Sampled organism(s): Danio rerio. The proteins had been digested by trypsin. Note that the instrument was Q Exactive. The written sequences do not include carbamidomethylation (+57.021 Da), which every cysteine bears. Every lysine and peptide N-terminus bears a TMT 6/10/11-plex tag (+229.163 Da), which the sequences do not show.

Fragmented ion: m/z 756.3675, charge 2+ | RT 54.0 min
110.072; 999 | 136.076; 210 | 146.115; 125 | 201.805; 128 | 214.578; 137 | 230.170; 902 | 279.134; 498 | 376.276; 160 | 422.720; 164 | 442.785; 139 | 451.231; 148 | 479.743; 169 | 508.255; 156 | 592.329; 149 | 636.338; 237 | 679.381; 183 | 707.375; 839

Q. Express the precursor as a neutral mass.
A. 1510.720 Da, the result of (m/z minus 1.00728) times 2.

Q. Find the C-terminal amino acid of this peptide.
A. It is tyrosine (Y).

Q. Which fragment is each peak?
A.
279.134: y2
636.338: b3
707.375: b4
451.231: b6^2
479.743: b7^2
508.255: b8^2
679.381: a4
110.072: immonium H
136.076: immonium Y
230.170: whole tag

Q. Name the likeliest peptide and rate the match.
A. VCFAHGGGAFPY [very strong, 99%]